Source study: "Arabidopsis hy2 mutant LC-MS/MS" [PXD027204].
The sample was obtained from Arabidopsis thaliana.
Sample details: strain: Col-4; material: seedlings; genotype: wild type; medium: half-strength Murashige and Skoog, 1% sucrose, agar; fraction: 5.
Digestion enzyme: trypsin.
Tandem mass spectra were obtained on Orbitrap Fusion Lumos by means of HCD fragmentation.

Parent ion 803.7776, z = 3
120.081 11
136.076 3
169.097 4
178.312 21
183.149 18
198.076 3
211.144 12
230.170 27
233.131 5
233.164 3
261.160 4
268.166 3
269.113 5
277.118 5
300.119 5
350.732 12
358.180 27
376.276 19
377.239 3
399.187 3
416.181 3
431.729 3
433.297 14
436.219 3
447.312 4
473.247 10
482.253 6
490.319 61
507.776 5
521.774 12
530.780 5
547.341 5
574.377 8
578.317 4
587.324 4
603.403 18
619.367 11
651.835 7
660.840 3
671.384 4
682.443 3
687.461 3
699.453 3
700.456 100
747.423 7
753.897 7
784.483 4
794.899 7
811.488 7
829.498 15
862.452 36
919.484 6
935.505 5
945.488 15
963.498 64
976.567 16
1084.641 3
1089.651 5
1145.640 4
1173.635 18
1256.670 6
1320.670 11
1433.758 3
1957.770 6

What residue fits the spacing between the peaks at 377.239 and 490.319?
Observed difference: 113.080. Matching residue: leucine or isoleucine (L/I). Residue mass: 113.084.

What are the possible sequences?
[TMT6plex]-FLEQDTPLM[Oxidation]IFEPLGGK[TMT6plex] [0.99]

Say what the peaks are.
{"376.276": "y1", "433.297": "y2", "603.403": "y4", "700.456": "y5", "350.732": "y5 2+", "829.498": "y6", "976.567": "y7", "1089.651": "y8", "377.239": "b1", "490.319": "b2", "619.367": "b3", "747.423": "b4", "862.452": "b5", "963.498": "b6", "1173.635": "b8", "1320.670": "b9", "1433.758": "b10", "811.488": "y6-H2O", "945.488": "b6-H2O", "1256.670": "b9-CH4SO", "935.505": "a6", "1145.640": "a8", "183.149": "internal PL-CO", "211.144": "internal PL", "233.164": "internal IF-CO", "261.160": "internal IF", "268.166": "internal PLG", "277.118": "internal FE", "358.180": "internal PLM[Oxidation]", "120.081": "immonium F", "230.170": "tag ion"}

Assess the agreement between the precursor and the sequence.
Calculated m/z 803.7762 implies an error of +1.8 ppm.

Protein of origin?
Berberine bridge enzyme-like 22 (FAD-OXR, Q9SUC6), residues 394 to 410; number of other genes with the same peptide: 4.

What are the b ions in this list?
b1, b2, b3, b4, b5, b6, b8, b9 and b10.

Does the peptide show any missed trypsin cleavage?
No, none.